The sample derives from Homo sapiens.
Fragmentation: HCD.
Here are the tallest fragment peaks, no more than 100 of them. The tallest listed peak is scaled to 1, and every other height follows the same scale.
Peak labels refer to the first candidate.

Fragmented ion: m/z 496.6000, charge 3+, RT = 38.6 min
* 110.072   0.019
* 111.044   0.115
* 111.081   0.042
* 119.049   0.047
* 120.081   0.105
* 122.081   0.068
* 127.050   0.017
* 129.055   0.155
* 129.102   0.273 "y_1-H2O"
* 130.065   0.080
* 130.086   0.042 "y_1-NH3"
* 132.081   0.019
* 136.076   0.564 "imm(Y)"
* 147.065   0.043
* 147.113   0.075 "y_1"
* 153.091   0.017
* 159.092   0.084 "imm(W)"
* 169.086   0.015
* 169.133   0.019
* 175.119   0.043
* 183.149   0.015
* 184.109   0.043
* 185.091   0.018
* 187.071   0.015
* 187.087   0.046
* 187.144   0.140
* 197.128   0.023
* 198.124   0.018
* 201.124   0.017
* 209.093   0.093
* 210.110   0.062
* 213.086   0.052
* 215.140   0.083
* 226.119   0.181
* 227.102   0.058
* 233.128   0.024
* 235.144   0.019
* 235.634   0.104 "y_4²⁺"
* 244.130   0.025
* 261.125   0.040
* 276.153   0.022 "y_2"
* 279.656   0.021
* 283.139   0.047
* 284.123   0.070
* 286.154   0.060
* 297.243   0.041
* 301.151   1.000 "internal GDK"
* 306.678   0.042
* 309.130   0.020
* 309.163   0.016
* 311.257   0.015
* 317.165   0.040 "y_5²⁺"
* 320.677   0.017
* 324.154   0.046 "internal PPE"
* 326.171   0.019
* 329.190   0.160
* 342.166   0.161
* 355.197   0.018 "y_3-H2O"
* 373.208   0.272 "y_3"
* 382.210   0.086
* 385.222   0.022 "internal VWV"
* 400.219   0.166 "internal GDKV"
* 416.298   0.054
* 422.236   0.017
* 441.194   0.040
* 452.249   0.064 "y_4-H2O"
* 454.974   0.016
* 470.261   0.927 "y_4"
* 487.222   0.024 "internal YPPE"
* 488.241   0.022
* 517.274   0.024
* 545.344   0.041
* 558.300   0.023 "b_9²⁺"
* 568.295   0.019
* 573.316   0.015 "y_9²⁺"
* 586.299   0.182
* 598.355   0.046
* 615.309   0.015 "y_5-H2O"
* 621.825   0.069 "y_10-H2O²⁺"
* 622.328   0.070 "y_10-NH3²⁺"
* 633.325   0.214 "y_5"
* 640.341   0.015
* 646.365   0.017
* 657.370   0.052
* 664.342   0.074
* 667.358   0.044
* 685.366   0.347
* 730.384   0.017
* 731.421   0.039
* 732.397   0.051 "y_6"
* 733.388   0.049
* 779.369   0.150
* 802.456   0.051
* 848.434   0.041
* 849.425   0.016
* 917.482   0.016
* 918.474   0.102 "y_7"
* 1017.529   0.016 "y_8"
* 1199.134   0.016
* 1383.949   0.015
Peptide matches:
1) (+42.01)-KGDKVWVYPPEK (prob. 0.65)
2) KGDK(+42.01)VWVYPPEK (prob. 0.30)
3) K(+42.01)GDKVWVYPPEK (prob. 0.05)
The site of the modification is ambiguous.
From protein: Hemopexin (HPX, P02790)
Residues: 112-123
Taxon: Homo sapiens
Measured neutral mass: 1486.778 Da